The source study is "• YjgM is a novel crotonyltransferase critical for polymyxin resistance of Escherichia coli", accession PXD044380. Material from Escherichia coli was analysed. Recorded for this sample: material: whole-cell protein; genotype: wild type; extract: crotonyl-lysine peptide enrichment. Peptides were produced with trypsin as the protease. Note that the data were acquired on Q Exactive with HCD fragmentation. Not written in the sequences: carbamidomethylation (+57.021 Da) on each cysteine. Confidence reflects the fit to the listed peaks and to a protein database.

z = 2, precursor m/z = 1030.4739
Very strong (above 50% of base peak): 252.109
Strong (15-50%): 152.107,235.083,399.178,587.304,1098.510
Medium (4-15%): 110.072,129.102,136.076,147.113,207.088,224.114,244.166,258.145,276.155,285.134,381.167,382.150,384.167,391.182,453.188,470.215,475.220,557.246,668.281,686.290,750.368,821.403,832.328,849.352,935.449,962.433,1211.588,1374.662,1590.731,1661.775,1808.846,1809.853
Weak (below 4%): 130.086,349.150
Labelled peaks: 110.072 H immonium, 129.102 y1-H2O, 130.086 y1-NH3, 136.076 Y immonium, 147.113 y1, 224.114 a2, 235.083 b2-NH3, 252.109 b2, 258.145 y2-H2O, 276.155 y2, 285.134 internal-HF, 349.150 internal-YNA, 381.167 b3-H2O, 382.150 b3-NH3, 391.182 y3, 399.178 b3, 453.188 b4-NH3, 470.215 b4, 475.220 internal-YK[Crotonyl]D, 557.246 b5, 587.304 y4, 668.281 b6-H2O, 686.290 b6, 750.368 y5, 821.403 y6, 832.328 b7-NH3, 849.352 b7, 935.449 y7, 962.433 b8, 1098.510 y8, 1211.588 y9, 1374.662 y10, 1590.731 y12, 1661.775 y13, 1808.846 y14, 1809.853 y14+i
Rank 1: NHFASEYIYNAYK[Crotonyl]DEK, secure, 99%
Elemental formula: C95H130N22O30 | Precursor mass error: +0.4 ppm | Matched intensity: 93% | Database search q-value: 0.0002 | Order not fixed by the main ion series: N1-H2